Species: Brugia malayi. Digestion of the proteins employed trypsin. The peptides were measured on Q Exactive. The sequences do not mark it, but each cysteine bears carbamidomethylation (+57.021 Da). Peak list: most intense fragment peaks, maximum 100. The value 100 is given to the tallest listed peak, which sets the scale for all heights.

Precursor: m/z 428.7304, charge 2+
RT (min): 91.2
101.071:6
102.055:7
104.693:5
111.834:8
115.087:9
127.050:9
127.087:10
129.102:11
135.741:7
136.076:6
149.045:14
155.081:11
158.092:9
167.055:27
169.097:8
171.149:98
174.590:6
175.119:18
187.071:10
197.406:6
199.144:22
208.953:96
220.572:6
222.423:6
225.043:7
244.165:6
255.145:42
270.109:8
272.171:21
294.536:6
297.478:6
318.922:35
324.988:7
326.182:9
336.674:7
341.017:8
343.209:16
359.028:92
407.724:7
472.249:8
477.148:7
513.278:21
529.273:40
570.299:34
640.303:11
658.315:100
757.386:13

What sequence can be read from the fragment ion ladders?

For the precursor at m/z 428.7304 in charge state 2+, the neutral mass is 855.446 Da.

y series, C-terminal end first, starting from the mass of water plus a proton (19.018):
y1 175.119: +156.101 = R
y2 272.171: +97.052 = P
y3 343.209: +71.038 = A
y4 472.249: +129.040 = E
y5 529.273: +57.024 = G
y6 658.315: +129.042 = E
y7 757.386: +99.071 = V
From the final y ion to the whole peptide (MH+): 99.07 = V

This spectrum was matched to VVEGEAPR, which has a computed mass of 855.445 Da.

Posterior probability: 99%
Annotation: 102.06 [immonium E] | 158.09 [y1-NH3] | 169.10 [int AP] | 171.15 [a2] | 175.12 [y1] | 187.07 [int EG] | 199.14 [b2] | 255.15 [y2-NH3] | 272.17 [y2] | 326.18 [y3-NH3] | 343.21 [y3] | 472.25 [y4] | 529.27 [y5] | 640.30 [y6-H2O] | 658.32 [y6] | 757.39 [y7]